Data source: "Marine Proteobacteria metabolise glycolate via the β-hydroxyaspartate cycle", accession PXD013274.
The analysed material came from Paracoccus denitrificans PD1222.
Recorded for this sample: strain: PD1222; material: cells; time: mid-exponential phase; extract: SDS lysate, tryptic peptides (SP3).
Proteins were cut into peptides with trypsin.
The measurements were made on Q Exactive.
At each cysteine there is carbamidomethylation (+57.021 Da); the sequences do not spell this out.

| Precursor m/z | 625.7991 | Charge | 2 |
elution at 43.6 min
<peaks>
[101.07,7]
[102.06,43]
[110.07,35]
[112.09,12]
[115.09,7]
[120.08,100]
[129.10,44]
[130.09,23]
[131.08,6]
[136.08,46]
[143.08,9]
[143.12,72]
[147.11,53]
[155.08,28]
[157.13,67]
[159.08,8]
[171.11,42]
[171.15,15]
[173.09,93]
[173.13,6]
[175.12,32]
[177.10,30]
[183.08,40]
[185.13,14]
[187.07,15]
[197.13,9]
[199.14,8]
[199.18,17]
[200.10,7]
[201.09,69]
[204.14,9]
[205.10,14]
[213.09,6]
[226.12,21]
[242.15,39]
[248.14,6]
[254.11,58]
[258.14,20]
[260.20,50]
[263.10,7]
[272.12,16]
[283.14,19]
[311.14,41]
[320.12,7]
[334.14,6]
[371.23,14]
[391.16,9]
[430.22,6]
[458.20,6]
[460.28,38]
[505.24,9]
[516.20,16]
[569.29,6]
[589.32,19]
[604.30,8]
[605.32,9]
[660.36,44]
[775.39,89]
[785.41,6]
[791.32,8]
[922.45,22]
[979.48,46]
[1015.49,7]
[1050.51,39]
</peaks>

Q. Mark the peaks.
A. {"y1": 147.11, "y2": 260.20, "y4": 460.28, "y5": 589.32, "y6": 660.36, "y7": 775.39, "y8": 922.45, "y9": 979.48, "y10": 1050.51, "b2": 201.09, "b3": 272.12, "b8": 791.32, "y1-H2O": 129.10, "y1-NH3": 130.09, "y3-H2O": 371.23, "b2-H2O": 183.08, "b3-H2O": 254.11, "b4-H2O": 311.14, "b5-H2O": 458.20, "a1": 102.06, "a2": 173.09, "int AA-CO": 115.09, "int AA": 143.08, "int DA-CO": 159.08, "int GF-CO": 177.10, "int DA": 187.07, "int AAG": 200.10, "int GF": 205.10, "int FD": 263.10, "int GFD": 320.12, "int FDA": 334.14, "int AGFD": 391.16, "Imm-F": 120.08}

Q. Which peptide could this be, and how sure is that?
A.
* EAAGFDAEAEIK (confident, 99%)

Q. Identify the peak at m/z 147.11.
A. The ion y1 accounts for m/z 147.11: the last residue (K), charge 1+.

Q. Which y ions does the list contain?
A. y1, y2, y4, y5, y6, y7, y8, y9 and y10.

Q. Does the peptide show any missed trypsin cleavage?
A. There are none.